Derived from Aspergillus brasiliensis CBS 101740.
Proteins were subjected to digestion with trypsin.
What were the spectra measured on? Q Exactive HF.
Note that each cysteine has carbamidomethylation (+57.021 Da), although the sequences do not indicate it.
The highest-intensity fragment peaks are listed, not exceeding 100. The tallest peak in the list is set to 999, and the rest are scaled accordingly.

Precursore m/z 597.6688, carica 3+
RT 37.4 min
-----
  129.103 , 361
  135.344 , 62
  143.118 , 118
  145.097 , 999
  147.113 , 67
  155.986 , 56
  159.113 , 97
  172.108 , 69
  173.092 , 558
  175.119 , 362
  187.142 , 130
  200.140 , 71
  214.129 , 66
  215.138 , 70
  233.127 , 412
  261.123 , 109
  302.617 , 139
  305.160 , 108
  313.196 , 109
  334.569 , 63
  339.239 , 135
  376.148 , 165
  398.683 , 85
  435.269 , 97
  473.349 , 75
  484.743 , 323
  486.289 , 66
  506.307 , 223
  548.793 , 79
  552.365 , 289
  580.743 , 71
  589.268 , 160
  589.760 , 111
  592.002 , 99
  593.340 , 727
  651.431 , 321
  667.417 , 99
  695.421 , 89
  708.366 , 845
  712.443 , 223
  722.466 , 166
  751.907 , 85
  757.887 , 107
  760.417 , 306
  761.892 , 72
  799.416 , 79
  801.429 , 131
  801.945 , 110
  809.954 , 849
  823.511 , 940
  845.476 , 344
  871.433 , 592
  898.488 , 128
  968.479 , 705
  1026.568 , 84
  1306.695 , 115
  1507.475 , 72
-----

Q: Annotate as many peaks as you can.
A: 175.12 = y1, 435.27 = y3, 506.31 = y4, 593.34 = y5, 708.37 = y6, 871.43 = y7, 968.48 = y8, 484.74 = y8++, 548.79 = y9++, 760.42 = y13++, 809.95 = y14++, 845.48 = y15++, 173.09 = b2, 695.42 = b7, 823.51 = b8, 305.16 = y2-NH3, 751.91 = y13-NH3++, 145.10 = a2, 214.13 = GR internal, 233.13 = PY-CO internal, 261.12 = PY internal, 313.20 = VGR internal, 339.24 = PLK internal, 376.15 = PYD internal

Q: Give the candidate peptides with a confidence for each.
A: TAVGRPLKPYDSALFR [99%]

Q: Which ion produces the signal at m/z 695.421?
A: The signal at m/z 695.421 is annotated b7: the first 7 residues (TAVGRPL), charge 1+.

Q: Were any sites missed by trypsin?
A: None were missed.

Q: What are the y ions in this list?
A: y1, y3, y4, y5, y6, y7, y8, y9, y13, y14 and y15.

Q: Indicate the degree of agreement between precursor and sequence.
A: The calculated m/z comes out at 597.6686, for an error of +0.4 ppm.